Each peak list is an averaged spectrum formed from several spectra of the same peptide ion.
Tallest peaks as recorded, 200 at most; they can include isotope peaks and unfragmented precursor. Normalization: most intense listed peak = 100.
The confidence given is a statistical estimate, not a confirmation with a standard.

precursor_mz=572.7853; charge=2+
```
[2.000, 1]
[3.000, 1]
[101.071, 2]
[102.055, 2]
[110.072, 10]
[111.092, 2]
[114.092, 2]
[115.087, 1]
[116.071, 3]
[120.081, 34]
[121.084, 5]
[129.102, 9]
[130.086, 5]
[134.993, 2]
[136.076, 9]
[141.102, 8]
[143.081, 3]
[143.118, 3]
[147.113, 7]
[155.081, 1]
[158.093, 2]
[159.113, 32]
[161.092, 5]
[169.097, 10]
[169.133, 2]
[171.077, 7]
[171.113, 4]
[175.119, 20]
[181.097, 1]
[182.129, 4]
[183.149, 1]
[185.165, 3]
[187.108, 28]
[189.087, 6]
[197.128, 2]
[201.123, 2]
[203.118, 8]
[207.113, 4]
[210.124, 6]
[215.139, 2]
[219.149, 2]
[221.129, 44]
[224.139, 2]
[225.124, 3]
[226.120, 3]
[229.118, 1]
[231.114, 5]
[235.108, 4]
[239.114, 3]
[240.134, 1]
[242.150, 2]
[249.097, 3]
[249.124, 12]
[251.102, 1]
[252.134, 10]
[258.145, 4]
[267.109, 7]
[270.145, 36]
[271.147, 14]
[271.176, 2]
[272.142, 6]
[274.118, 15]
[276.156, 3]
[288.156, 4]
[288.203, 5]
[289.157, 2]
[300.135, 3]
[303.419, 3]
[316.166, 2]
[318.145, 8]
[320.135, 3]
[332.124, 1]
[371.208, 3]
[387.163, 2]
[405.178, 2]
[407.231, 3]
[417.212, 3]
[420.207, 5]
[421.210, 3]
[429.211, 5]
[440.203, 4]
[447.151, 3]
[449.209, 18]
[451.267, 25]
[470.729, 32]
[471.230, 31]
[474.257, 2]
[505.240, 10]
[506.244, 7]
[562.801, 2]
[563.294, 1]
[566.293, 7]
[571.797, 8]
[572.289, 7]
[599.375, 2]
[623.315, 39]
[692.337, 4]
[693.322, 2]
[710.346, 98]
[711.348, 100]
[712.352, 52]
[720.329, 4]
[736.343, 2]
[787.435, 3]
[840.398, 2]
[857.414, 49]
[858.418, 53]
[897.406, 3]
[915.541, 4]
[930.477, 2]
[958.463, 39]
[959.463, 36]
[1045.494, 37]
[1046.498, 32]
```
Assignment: VSTFSGDYIR [85%]; VSTFSGDYLR [10%]
PTMs: none; Theoretical neutral mass: 1143.5560 Da; Intensity explained: 66%; Bonds covered: 9 of 9; Stretches of unproven order: none
What each peak is (top candidate): y1+ +R at 175.119, y2+ +I at 288.203, y3+ +Y at 451.267, y4+ +D at 566.293, y5+ +G at 623.315, y6+ +S at 710.346, y7+ +F at 857.414, y7++ at 429.211, y8+ +T at 958.463, y9+ +S at 1045.494, b2+ +VS at 187.108, b3+ +T at 288.156, y1-NH3+ at 158.093, y2-NH3+ at 271.176, y6-H2O+ at 692.337, y6-NH3+ at 693.322, y7-H2O++ at 420.207, y8-H2O++ at 470.729, b2-H2O+ at 169.097, b3-H2O+ at 270.145, b4-H2O+ at 417.212, a2+ at 159.113, int. ST-CO at 161.092, int. ST-H2O at 171.077, int. ST at 189.087, int. FS-CO at 207.113, int. TF-CO at 221.129, int. TF-H2O at 231.114, int. FS at 235.108, int. TF at 249.124, int. GDYI at 449.209, imm F at 120.081, imm Y at 136.076, imm F isotope at 121.084, b3-H2O+ isotope at 271.147, y8-H2O++ isotope at 471.230, y7+ isotope at 858.418, y8+ isotope at 959.463, y9+ isotope at 1046.498

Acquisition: The biological source of the sample is Escherichia coli. MS/MS fragmentation: HCD.